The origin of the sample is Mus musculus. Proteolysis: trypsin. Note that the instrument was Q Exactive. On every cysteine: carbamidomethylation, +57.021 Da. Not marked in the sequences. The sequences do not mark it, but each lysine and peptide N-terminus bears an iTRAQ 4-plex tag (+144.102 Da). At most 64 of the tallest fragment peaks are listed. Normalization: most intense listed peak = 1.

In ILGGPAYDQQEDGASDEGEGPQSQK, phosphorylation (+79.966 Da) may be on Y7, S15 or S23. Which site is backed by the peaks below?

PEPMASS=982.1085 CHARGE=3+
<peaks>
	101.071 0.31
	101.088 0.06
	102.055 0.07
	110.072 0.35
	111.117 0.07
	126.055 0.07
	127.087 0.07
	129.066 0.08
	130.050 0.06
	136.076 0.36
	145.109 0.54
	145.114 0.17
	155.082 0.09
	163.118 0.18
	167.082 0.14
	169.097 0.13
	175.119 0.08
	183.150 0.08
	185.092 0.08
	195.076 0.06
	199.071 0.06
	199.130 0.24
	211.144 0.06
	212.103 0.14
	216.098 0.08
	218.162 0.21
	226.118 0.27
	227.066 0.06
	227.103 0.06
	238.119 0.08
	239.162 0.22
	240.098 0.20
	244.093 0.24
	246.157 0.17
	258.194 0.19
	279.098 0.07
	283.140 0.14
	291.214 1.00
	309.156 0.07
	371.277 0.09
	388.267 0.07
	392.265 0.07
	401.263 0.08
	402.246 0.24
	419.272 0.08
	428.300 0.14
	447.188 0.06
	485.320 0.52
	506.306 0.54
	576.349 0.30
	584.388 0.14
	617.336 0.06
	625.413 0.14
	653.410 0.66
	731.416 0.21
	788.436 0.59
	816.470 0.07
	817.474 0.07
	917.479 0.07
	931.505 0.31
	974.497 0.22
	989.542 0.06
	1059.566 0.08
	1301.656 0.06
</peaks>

Site = S15; peptide = ILGGPAYDQQEDGAS[+79.9663]DEGEGPQSQK. There is a fit between b_7 at 816.470, b_8 at 931.505 and b_9 at 1059.566 and S15, and none between b_7 at 816.470, b_8 at 931.505 and b_9 at 1059.566 and Y7. Take y_3 at 506.306, y_6 at 788.436 and y_8 at 974.497: this evidence fits S15 and not S23.

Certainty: firm, 99%
Interpreted peaks:
m/z 101.07: Imm-Q
m/z 102.06: Imm-E
m/z 127.09: int. GP-CO
m/z 129.07: int. GA
m/z 136.08: Imm-Y
m/z 145.11: tag ion
m/z 155.08: int. GP
m/z 169.10: int. PA
m/z 212.10: int. GGP
m/z 216.10: int. QS
m/z 226.12: int. PQ
m/z 244.09: int. DQ
m/z 258.19: b_1
m/z 279.10: int. YD
m/z 283.14: int. GPQ
m/z 291.21: y_1
m/z 371.28: b_2
m/z 401.26: y_2-H2O
m/z 402.25: y_2-NH3
m/z 419.27: y_2
m/z 428.30: b_3
m/z 447.19: int. PAYD
m/z 485.32: b_4
m/z 506.31: y_3
m/z 617.34: y_4-NH3
m/z 625.41: a_6
m/z 653.41: b_6
m/z 731.42: y_5
m/z 788.44: y_6
m/z 816.47: b_7
m/z 917.48: y_7
m/z 931.51: b_8
m/z 974.50: y_8
m/z 1059.57: b_9